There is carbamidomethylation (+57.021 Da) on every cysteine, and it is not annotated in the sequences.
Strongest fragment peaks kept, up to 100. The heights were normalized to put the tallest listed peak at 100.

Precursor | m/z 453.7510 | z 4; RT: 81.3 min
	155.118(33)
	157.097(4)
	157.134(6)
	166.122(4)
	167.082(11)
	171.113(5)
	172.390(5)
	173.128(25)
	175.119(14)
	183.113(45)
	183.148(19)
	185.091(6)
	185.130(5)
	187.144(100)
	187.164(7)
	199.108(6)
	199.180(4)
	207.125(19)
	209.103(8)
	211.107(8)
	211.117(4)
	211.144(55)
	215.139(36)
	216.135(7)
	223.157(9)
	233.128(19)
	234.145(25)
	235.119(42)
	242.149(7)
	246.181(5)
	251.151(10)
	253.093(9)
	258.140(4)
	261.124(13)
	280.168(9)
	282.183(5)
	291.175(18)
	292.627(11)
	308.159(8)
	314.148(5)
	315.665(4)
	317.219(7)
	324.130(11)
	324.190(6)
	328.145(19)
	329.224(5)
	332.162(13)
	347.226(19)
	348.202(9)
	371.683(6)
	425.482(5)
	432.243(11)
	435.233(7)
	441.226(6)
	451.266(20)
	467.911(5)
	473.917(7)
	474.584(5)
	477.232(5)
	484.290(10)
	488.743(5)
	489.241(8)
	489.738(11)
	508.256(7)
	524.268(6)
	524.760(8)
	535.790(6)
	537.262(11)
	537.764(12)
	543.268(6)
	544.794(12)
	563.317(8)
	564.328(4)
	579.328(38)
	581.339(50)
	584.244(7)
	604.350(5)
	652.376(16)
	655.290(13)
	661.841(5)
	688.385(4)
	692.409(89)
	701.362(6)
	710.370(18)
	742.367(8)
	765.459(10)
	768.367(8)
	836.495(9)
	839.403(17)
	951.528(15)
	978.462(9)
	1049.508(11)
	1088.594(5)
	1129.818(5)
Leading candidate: LPS[Dehydrated]LPYAHDALAPHISK - 85%
Theoretical neutral mass: 1810.9730 Da; Bond coverage: 13 of 16; Protein match: Superoxide dismutase (sodB, Q1LR01); Residues: 5-21; Measured neutral mass: 1810.975 Da; Order not fixed by the main ion series: L1-P2, Y6-A7, S16-K17
Ions assigned:
  234.15 y2
  347.23 y3
  484.29 y4
  581.34 y5
  291.18 y5(2+)
  652.38 y6
  765.46 y7
  836.50 y8
  951.53 y9
  1088.59 y10
  544.79 y10(2+)
  661.84 y12(2+)
  710.37 y13(2+)
  473.92 y13(3+)
  211.14 b2
  280.17 b3
  488.74 b9(2+)
  524.27 b10(2+)
  216.14 y2-18
  329.22 y3-18
  535.79 y10-18(2+)
  701.36 y13-18(2+)
  183.15 a2
  282.18 LAP internal
  324.13 AHD internal
  332.16 PYA internal
  348.20 PHI internal
  435.23 PHIS internal
  584.24 PYAHD internal

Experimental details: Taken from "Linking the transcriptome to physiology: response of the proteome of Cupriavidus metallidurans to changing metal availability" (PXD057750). The origin of the sample is Cupriavidus metallidurans CH34. Experimental condition: medium: Tris-buffered mineral salt medium with sodium gluconate. Digested with trypsin. Instrument: Orbitrap Exploris 480 (fragmentation by HCD).